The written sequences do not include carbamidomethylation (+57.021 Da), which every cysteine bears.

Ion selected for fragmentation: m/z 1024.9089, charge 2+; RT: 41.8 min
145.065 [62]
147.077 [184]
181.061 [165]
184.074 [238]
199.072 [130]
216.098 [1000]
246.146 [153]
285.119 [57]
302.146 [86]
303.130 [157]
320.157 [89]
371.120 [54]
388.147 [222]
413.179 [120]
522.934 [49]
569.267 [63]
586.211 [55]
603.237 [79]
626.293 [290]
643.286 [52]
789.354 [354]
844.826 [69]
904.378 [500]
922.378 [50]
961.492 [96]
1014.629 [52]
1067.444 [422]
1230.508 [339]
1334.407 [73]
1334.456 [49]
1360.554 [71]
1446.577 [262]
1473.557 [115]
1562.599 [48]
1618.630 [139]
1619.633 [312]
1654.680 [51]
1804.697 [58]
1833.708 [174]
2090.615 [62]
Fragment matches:
mz,ion
147.08,y1+
246.15,y2+
569.27,y5+
626.29,y6+
789.35,y7+
904.38,y8+
1067.44,y9+
1230.51,y10+
1446.58,y12+
1618.63,y14+
1833.71,y16+
216.10,b2+
303.13,b3+
603.24,b6+
199.07,b2-NH3+
285.12,b3-H2O+
413.18,b4-H2O+
586.21,b6-NH3+
388.15,internal SQGD
Peptide: SQSQGDSEYYDYGHGEVQ (confident, 99%)
Formula: C86H117N23O36
Theoretical neutral mass: 2047.8032 Da
Intensity explained: 71%
Backbone bonds with an ion: 12 of 17
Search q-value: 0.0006
Species: Homo sapiens
Measured neutral mass: 2047.803 Da

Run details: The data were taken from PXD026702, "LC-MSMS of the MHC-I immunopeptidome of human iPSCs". Material from Homo sapiens was analysed. Sample details: strain: Fibro-iPSC; material: cells; treatment: untreated; extract: MHC class I immunoprecipitation (W6/32). Enzyme: none (no digestion step). MS/MS acquired on Q Exactive HF.